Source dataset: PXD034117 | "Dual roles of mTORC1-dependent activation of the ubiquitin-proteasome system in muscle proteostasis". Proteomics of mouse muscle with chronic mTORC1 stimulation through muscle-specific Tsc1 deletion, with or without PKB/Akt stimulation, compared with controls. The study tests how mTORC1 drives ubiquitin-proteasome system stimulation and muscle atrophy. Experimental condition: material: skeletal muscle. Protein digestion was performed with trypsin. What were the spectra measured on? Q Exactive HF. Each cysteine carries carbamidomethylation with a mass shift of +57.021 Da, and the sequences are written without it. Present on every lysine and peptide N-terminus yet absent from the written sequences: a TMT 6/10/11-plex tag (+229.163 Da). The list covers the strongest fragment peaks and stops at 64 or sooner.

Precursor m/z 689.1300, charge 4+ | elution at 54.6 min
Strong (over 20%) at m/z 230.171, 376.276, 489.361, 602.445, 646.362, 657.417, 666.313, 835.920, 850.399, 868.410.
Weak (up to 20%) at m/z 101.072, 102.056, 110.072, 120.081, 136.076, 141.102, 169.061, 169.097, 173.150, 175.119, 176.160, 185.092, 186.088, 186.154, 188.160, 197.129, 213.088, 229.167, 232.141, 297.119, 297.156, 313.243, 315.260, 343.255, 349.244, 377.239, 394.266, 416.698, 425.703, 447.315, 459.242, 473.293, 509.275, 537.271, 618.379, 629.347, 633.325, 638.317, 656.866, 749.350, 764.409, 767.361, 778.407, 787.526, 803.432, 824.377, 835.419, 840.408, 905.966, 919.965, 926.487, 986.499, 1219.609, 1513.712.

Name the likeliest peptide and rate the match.
FCETTIGCKDPAQGQLLK (very high)

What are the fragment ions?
{"376.276": "y1", "489.361": "y2", "602.445": "y3", "787.526": "y5", "394.266": "y5^2", "377.239": "b1", "537.271": "b2", "666.313": "b3", "767.361": "b4", "868.410": "b5", "778.407": "b9^2", "835.920": "b10^2", "919.965": "b12^2", "749.350": "b4-H2O", "850.399": "b5-H2O", "349.244": "a1", "509.275": "a2", "638.317": "a3", "840.408": "a5", "141.102": "internal-PA-CO", "169.097": "internal-PA", "185.092": "internal-DP-CO", "186.088": "internal-QG", "213.088": "internal-DP", "297.156": "internal-PAQ", "473.293": "internal-KD", "633.325": "internal-CKD", "101.072": "Imm-Q", "102.056": "Imm-E", "120.081": "Imm-F", "230.171": "intact tag"}